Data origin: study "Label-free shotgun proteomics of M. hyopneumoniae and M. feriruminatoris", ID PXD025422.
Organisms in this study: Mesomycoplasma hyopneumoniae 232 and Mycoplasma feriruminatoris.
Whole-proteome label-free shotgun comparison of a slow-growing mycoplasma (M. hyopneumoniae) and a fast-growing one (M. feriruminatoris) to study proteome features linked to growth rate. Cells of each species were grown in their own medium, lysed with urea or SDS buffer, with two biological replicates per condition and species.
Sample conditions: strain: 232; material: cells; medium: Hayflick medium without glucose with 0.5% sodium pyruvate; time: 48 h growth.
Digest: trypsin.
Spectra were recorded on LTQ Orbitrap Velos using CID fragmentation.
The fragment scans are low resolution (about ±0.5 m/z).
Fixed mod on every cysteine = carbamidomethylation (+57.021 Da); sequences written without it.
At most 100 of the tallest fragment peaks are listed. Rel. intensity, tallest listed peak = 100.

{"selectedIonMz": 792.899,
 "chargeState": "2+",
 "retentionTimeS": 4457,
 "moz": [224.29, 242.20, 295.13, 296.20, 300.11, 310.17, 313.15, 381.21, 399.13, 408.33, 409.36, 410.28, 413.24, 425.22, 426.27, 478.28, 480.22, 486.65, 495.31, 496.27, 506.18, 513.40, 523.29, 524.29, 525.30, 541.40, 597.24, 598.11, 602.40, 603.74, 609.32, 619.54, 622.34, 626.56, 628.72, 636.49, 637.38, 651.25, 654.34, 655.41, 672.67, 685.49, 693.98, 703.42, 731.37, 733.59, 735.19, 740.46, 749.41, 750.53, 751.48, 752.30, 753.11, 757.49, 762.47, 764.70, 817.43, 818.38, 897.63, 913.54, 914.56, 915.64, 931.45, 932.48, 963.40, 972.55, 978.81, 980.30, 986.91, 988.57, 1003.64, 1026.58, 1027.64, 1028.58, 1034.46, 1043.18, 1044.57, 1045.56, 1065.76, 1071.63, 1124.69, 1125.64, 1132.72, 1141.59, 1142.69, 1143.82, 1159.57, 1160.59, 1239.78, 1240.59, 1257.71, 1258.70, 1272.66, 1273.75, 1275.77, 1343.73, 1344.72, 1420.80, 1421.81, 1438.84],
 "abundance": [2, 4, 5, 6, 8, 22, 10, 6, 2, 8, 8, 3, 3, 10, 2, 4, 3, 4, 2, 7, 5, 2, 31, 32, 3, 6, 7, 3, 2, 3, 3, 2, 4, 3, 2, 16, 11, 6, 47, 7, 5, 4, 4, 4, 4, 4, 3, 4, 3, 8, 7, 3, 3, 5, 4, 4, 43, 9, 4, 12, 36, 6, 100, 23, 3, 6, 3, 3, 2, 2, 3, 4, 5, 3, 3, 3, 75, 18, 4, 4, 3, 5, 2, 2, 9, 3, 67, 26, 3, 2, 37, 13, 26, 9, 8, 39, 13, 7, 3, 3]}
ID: QLALDINYGTADYK, probability 0.99
Monoisotopic mass: 1583.7831 Da
Share of listed intensity explained: 71%
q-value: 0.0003
Protein's organism: Mesomycoplasma hyopneumoniae
Identified fragments: [(242.20, "b2"), (295.13, "b3-H2O"), (296.20, "b3-NH3"), (310.17, "y2"), (313.15, "b3"), (408.33, "b4-H2O"), (425.22, "y3"), (478.28, "y4-H2O"), (496.27, "y4"), (513.40, "a5"), (524.29, "b5-NH3"), (525.30, "b5-NH3 iso1"), (541.40, "b5"), (597.24, "y5"), (598.11, "y5 iso1"), (636.49, "b6-H2O"), (654.34, "y6"), (655.41, "y6 iso1"), (740.46, "a7"), (750.53, "b7-H2O"), (817.43, "y7"), (818.38, "y7 iso1"), (913.54, "b8-H2O"), (931.45, "y8"), (932.48, "y8 iso1"), (988.57, "b9"), (1026.58, "y9-H2O"), (1044.57, "y9"), (1045.56, "y9 iso1"), (1071.63, "b10-H2O"), (1141.59, "y10-H2O"), (1142.69, "b11-H2O"), (1143.82, "b11-H2O iso1"), (1159.57, "y10"), (1257.71, "b12-H2O"), (1258.70, "b12-H2O iso1"), (1272.66, "y11"), (1273.75, "y11 iso1"), (1275.77, "b12"), (1343.73, "y12"), (1344.72, "y12 iso1"), (1420.80, "b13-H2O")]